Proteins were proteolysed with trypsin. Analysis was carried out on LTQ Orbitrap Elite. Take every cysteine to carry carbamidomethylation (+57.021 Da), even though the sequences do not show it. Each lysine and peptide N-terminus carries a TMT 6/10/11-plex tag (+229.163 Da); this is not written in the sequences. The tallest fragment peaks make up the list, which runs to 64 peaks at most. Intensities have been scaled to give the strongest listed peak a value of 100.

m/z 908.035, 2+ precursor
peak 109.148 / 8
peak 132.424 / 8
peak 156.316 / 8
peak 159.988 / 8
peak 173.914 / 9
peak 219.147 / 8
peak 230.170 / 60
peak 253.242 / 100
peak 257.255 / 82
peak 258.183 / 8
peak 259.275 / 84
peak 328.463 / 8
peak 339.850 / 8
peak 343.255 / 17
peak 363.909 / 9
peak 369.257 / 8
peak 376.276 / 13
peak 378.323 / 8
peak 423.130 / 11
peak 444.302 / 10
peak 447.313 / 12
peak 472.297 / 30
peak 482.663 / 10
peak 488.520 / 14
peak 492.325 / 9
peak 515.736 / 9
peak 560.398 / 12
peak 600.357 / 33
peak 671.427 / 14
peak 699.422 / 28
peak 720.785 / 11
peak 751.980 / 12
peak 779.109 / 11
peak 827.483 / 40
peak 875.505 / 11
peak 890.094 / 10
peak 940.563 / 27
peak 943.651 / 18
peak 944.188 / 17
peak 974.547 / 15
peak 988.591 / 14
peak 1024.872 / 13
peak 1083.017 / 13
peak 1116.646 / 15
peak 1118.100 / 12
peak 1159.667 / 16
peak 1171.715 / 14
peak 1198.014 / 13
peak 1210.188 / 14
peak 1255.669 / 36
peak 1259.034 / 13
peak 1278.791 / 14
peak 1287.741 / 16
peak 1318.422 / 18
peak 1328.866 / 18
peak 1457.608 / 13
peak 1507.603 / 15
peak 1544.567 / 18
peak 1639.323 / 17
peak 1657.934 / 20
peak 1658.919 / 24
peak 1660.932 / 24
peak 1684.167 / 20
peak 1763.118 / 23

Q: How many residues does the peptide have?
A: The peptide is 12 residues long.

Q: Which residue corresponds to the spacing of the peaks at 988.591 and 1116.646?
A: The gap amounts to 128.055; the matching residue is glutamine (Q) at residue mass 128.059.

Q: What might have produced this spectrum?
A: LEQVQLAEDLAK
Confidence in the match: high

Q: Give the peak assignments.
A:
- 230.170: whole tag
- 827.483: b5
- 1255.669: b9
- 600.357: b3
- 472.297: b2
- 699.422: b4
- 940.563: b6
- 343.255: b1
- 1116.646: y8
- 988.591: y7
- 671.427: a4
- 376.276: y1
- 447.313: y2
- 560.398: y3
- 875.505: y6
- 444.302: a2

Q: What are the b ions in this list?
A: b1, b2, b3, b4, b5, b6 and b9.

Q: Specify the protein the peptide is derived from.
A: CCDC81 HU domain-containing protein (MGAL_10B040399, A0A8B6F3E2), residues 431 to 442.